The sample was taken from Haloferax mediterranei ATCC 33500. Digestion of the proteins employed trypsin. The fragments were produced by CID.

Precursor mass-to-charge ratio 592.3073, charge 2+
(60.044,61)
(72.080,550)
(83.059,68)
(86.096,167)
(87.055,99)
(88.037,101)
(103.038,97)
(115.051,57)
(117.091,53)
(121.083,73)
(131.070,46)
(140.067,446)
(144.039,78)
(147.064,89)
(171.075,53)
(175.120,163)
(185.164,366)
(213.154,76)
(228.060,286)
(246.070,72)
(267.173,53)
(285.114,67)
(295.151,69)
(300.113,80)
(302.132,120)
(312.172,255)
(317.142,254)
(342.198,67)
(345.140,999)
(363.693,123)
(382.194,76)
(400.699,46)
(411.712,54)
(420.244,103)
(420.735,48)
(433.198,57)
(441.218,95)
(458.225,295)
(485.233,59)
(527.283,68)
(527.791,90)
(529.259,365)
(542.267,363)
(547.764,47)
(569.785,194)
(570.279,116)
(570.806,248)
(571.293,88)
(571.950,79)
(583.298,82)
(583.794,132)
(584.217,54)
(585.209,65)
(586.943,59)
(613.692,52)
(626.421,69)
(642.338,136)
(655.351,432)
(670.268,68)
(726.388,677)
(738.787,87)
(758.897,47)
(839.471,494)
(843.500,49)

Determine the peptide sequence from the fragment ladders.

Given a precursor m/z of 592.3073 and a charge of 2+, the neutral mass equals 1182.600 Da.

y ions, from the C-terminus, starting at water plus a proton (19.018):
y1 175.120: +156.102 = R
y3 441.218: +266.098 = maybe E + H; order not shown
y4 542.267: +101.049 = T
y5 655.351: +113.084 = L/I
y6 726.388: +71.037 = A
y7 839.471: +113.083 = L/I
Beyond the last y ion, up to the whole peptide (MH+): 344.14 = a stretch of undetermined residues

b series, N-terminal end first, starting from the mass of a proton (1.007):
b? 246.070: +245.063 = a stretch of undetermined residues
b? 345.140: +99.070 = V
b? 458.225: +113.085 = L/I
b? 529.259: +71.034 = A
b? 642.338: +113.079 = L/I

Reading, N- to C-terminus: {245.063}VLALT{266.098}R (unresolved stretches are given as masses). L = Leu or Ile.

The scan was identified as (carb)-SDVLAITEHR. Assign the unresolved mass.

The gap of 245.063 is (carb)-SD, calculated 245.065.
The gap of 266.098 is EH, calculated 266.102.
The whole peptide comes to 1182.599 Da, against 1182.600 measured.

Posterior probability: 0.90
Annotated peaks: Imm-S at 60.04 | Imm-V at 72.08 | Imm-L/I at 86.10 | y1 at 175.12 | b2-H2O at 228.06 | b2 at 246.07 | y2-NH3 at 295.15 | a3 at 317.14 | b3 at 345.14 | y6^2 at 363.69 | y7^2 at 420.24 | y3 at 441.22 | b4 at 458.23 | y9^2 at 527.28 | b5 at 529.26 | y4 at 542.27 | prec-H2O^2 at 583.30 | prec-NH3^2 at 583.79 | b6 at 642.34 | y5 at 655.35 | y6 at 726.39 | y7 at 839.47